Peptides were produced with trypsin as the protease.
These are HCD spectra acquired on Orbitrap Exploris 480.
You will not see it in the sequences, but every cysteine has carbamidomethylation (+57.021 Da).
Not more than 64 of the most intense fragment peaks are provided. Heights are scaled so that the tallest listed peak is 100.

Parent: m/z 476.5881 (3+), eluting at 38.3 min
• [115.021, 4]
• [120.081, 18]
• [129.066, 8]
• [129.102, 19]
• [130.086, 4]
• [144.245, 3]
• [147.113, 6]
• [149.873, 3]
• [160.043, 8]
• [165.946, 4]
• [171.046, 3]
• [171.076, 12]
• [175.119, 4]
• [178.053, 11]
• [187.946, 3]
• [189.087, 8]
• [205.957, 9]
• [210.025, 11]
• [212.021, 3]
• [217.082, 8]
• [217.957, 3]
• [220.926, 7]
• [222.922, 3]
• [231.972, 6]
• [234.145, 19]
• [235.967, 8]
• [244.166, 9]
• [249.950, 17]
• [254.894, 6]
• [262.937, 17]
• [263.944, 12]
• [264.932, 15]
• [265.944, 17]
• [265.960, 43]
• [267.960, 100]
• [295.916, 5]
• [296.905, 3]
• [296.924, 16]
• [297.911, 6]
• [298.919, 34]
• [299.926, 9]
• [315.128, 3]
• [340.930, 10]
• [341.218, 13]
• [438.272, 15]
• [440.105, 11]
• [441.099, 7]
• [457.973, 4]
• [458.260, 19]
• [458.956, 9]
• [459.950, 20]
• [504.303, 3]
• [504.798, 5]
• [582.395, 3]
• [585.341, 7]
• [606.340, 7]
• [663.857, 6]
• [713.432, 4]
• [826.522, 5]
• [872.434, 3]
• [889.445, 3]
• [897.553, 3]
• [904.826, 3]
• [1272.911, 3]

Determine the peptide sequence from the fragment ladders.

Neutral precursor mass: 1426.742 Da, from m/z 476.5881 at charge 3+.

y fragments, read from the C-terminus, starting with one water and one proton (19.018):
y1 147.113: +128.095 = K
y2 244.166: +97.053 = P
y3 341.218: +97.052 = P
y4 438.272: +97.054 = P
y5 585.341: +147.069 = F
y6 713.432: +128.091 = K
y7 826.522: +113.090 = L/I
y8 897.553: +71.031 = A
Whole peptide (MH+) minus the last y ion: 530.20 = a gap (residues unknown)

Putting the steps together: <530.20>ALKFPPPK. This is not a full sequence. Mass does not tell L from I, so L stands for either.

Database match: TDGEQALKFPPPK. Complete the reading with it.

- TDGEQ: calculated 530.197, observed 530.20
Peptide mass: 1426.746 Da (calculated).

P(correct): 99%
Labelled peaks:
immonium F	120.081
y1-H2O	129.102
y1-NH3	130.086
y1	147.113
a2	189.087
b2	217.082
y2	244.166
y3	341.218
y4	438.272
y9-NH3(2+)	504.798
y5	585.341
y11(2+)	606.340
y12(2+)	663.857
y6	713.432
y7	826.522
y8	897.553